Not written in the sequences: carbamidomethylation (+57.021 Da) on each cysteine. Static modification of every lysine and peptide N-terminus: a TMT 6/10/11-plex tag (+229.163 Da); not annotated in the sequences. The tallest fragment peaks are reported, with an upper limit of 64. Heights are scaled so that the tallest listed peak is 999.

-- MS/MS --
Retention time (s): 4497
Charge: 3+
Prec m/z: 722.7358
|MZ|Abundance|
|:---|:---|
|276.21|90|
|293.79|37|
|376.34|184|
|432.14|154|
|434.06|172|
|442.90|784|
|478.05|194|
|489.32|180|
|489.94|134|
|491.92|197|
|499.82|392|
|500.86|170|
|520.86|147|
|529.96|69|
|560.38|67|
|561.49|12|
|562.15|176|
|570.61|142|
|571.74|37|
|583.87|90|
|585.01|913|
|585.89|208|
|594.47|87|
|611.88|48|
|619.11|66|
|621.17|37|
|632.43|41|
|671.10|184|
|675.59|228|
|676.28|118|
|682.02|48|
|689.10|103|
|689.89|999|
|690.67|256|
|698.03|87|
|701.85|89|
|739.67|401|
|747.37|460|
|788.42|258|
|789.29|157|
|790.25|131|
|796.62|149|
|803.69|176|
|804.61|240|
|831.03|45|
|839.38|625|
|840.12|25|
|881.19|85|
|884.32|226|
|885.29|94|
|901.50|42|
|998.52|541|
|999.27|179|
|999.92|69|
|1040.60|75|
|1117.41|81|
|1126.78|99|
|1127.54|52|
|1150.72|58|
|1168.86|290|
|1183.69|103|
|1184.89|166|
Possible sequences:
1) SDWEHVGQPIVEALK | 0.99
Mass error: -1.4 ppm
Cleavages seen: 12 of 14
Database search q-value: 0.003
Taxon: Mus musculus
Precursor neutral mass: 2165.186 Da
Order taken from the database: S1-D2, W3-E4
Matched peaks:
y_1 +K 376.34
y_2 +L 489.32
y_3 +A 560.38
y_5 +VE 788.42
y_6 +I 901.50
y_7 +P 998.52
y_7^2+ 499.82
y_8 +Q 1126.78
y_9 +G 1183.69
b_2 +SD 432.14
b_4 +WE 747.37
b_5 +H 884.32
b_5^2+ 442.90
b_7 +VG 1040.60
b_7^2+ 520.86
b_8^2+ +Q 585.01
b_10^2+ +PI 689.89
b_11^2+ +V 739.67
b_13^2+ +EA 839.38
y_3 13C 561.49
y_5 13C 789.29
b_5 13C 885.29

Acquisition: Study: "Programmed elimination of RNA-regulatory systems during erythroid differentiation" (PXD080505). The study's record names Homo sapiens and Mus musculus. Digest: trypsin. The method of fragmentation was CID. Fragment m/z values are accurate only to about 0.5.